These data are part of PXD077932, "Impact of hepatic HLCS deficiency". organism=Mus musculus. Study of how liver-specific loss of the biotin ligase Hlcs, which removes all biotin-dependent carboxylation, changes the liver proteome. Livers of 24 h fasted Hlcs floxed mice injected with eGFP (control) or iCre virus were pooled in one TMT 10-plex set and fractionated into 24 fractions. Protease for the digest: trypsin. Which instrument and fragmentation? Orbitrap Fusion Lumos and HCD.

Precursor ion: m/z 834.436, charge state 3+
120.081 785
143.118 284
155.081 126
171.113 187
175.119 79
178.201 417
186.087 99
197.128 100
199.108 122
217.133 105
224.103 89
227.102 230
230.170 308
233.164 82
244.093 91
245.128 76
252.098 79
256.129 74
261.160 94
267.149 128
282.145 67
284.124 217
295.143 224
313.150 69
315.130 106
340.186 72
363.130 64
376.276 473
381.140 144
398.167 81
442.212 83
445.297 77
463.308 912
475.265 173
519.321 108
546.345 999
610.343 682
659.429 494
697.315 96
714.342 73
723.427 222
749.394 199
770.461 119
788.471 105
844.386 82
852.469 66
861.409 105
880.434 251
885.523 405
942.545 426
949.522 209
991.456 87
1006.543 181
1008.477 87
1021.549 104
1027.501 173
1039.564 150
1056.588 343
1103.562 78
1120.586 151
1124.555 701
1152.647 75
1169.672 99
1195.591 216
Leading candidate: AVANETGAFFFLINGPEIM[Oxidation]SK[TMT6plex] - 0.99
PTMs: oxidation on M19 and a TMT 6/10/11-plex tag on K21; Molecular formula: C112[13C]4H178N25[15N]O33S; Intensity explained: 65%; Bond coverage: 12 of 20; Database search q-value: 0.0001; Protein's organism: Mus musculus; Stretches of unproven order: A1-V2, A3-A8, F11-I13
Peak annotations: 376.276 y1; 463.308 y2; 610.343 y3; 723.427 y4; 852.469 y5; 949.522 y6; 475.265 y6^2; 1006.543 y7; 1120.586 y8; 171.113 b2; 714.342 b8; 861.409 b9; 1008.477 b10; 445.297 y2-H2O; 546.345 y3-CH4SO; 659.429 y4-CH4SO; 788.471 y5-CH4SO; 885.523 y6-CH4SO; 942.545 y7-CH4SO; 1056.588 y8-CH4SO; 1103.562 y8-NH3; 1169.672 y9-CH4SO; 697.315 b8-NH3; 844.386 b9-NH3; 991.456 b10-NH3; 143.118 a2; 284.124 GPE internal; 315.130 ANE internal; 340.186 PEI internal; 398.167 NGPE internal; 442.212 FFF internal; 120.081 imm(F); 230.170 whole tag